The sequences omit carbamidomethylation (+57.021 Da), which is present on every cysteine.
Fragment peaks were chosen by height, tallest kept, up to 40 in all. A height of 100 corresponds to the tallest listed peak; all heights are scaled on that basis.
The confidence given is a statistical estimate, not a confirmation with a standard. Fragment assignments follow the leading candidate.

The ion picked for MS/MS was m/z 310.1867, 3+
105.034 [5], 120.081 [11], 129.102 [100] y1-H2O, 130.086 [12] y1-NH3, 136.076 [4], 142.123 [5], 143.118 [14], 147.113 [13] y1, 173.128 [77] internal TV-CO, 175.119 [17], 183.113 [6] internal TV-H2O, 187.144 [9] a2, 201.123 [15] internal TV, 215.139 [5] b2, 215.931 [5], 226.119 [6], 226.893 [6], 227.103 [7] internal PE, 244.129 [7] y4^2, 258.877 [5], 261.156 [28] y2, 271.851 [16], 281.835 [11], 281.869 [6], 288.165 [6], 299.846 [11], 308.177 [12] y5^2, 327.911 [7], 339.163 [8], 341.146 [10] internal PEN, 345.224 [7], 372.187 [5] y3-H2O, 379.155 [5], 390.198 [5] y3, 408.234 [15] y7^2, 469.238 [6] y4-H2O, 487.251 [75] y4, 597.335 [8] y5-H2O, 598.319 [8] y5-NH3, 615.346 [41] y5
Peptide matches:
* ITVKPENK	0.99
PTMs: none
Elemental formula: C41H73N11O13
Error: -0.7 ppm
Bond coverage: 7 of 7
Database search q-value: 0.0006
Protein: Contactin-1 (CNTN1, A0A2B4R631)
Taxon: Stylophora pistillata
Residues the ladder does not order: none

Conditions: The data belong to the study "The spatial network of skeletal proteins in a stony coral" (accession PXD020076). Sample source (organism): Stylophora pistillata. Bleached skeletal powder cross-linked with BS3 (5 or 10 mM), decalcified in 0.5 M EDTA into soluble and insoluble fractions, SDS-PAGE stacked, in-gel trypsin digestion; C18 reversed-phase LC-MS/MS on Q Exactive HF, cross-link search. The sample: material: skeleton (cleaned skeletal powder); treatment: BS3 cross-linking; extract: EDTA-insoluble skeletal organic matrix. Enzymatic digestion was performed using trypsin. Acquired on Q Exactive HF.